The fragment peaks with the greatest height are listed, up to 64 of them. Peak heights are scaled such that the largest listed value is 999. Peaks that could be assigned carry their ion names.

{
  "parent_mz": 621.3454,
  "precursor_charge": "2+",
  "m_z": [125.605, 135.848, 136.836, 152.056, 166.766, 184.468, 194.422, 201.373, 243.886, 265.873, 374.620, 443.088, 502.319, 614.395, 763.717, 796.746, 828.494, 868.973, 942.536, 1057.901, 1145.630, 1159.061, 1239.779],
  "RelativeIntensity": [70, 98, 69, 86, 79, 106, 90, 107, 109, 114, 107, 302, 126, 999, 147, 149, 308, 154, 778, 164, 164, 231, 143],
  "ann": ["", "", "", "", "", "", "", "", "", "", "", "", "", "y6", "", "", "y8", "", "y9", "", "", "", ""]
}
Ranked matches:
- ADINDVIAALAR, probability 90%
Mass error: -1.0 ppm; Intensity explained: 44%; Bond coverage: 3 of 11; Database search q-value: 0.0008; Neutral mass: 1240.676 Da

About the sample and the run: Organism(s): Arabidopsis thaliana. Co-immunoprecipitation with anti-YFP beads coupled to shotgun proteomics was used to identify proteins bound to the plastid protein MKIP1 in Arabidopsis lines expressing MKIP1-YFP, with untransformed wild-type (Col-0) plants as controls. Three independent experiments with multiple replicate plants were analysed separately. The sample: strain: Col-0; extract: anti-YFP co-immunoprecipitate. The protease used was trypsin. Instrument of acquisition: Q Exactive. Processing: isotope clusters collapsed and converted to charge 1; other peaks left as measured.